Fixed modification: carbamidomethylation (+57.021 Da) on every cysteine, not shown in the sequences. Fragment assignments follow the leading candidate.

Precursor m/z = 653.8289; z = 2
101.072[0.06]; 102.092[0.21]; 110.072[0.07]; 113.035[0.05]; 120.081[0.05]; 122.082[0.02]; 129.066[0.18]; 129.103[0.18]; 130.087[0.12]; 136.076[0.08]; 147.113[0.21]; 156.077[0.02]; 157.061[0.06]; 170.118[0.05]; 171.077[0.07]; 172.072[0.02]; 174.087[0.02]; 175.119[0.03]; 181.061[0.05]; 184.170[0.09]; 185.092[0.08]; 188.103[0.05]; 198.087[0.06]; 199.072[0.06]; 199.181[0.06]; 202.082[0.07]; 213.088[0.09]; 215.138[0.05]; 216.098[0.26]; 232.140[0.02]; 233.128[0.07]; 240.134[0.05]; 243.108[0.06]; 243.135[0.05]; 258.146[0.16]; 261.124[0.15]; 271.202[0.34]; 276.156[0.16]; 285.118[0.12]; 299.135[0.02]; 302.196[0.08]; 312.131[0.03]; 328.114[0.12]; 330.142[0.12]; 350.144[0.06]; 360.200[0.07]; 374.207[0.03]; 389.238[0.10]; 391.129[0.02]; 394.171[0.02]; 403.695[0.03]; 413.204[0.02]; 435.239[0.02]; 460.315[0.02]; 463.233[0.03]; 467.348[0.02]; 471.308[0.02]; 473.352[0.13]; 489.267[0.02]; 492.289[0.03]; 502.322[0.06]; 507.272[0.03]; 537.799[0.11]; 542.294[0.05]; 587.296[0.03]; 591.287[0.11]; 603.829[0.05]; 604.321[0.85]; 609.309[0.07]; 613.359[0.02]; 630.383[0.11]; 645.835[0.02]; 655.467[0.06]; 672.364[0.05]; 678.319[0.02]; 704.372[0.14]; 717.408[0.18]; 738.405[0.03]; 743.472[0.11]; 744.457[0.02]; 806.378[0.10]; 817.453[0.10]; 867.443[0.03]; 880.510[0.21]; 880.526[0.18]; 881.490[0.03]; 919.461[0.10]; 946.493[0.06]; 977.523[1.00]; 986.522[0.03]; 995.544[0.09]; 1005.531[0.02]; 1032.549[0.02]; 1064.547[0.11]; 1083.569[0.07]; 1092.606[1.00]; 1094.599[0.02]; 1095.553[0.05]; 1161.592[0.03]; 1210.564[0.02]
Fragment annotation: 175.119 y1, 232.140 y2, 360.200 y4, 507.272 y5, 604.321 y6, 717.408 y7, 977.523 y9, 489.267 y9(2+), 1064.547 y10, 129.066 b2, 243.108 b3, 330.142 b4, 587.296 y6-NH3, 312.131 b4-H2O, 101.072 a2, 299.135 internal NSP, 374.207 internal PYL, 120.081 immonium F, 136.076 immonium Y
Peptide: GANSPYLPFGAGR
Posterior probability: 99%
Could also be: n/a
Modifications: none
Molecular formula: C59H87N17O17
Monoisotopic mass: 1305.6466 Da
Error: -2.6 ppm
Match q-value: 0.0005
Precursor neutral mass: 1305.643 Da

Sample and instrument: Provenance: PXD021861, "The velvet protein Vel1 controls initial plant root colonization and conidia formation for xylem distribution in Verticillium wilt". Source species: Verticillium dahliae JR2. Experimental condition: strain: JR2; material: mycelium; medium: potato dextrose medium; time: 72 h growth; extract: GFP-Trap affinity pull-down. Proteins were subjected to digestion with trypsin. The instrument used was Q Exactive HF. The software merged each recognised isotope cluster into one peak at charge 1.